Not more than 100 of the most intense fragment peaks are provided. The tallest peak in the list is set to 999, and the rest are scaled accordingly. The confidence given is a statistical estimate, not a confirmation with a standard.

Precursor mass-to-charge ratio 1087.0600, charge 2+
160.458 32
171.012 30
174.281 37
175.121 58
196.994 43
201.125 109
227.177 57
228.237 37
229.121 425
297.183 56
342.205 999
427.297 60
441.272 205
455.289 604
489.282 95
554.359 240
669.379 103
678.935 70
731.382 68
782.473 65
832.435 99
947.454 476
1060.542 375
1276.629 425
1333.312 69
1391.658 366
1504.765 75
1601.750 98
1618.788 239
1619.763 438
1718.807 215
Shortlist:
  DILLVDLN(+0.98)SEIDTNQNSLR, 0.99
Chemical formula: C91H153N25O36
Calculated mass: 2172.0910 Da
Precursor mass error: +6.6 ppm
Backbone bonds with an ion: 13 of 18
Protein match: Disabled homolog 2 (DAB2, P98082)
Position in protein: 233-251
Order taken from the database: D1-I2, S9-E10, N14-Q15, N16-L18
Fragment annotation: 342.21 b3 | 455.29 b4 | 947.45 y8 | 1619.76 y14 | 229.12 b2 | 1276.63 y11 | 1060.54 y9 | 1391.66 y12 | 554.36 b5 | 1718.81 y15 | 441.27 int(LLVD) | 201.13 a2 | 669.38 b6 | 832.44 y7 | 1601.75 y14-H2O | 489.28 y4 | 1504.77 y13 | 731.38 y6 | 782.47 b7 | 427.30 a4 | 175.12 y1 | 227.18 int(IL)

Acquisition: The sample was sourced from Homo sapiens. Digestion enzyme: trypsin. The experiment used HCD for fragmentation.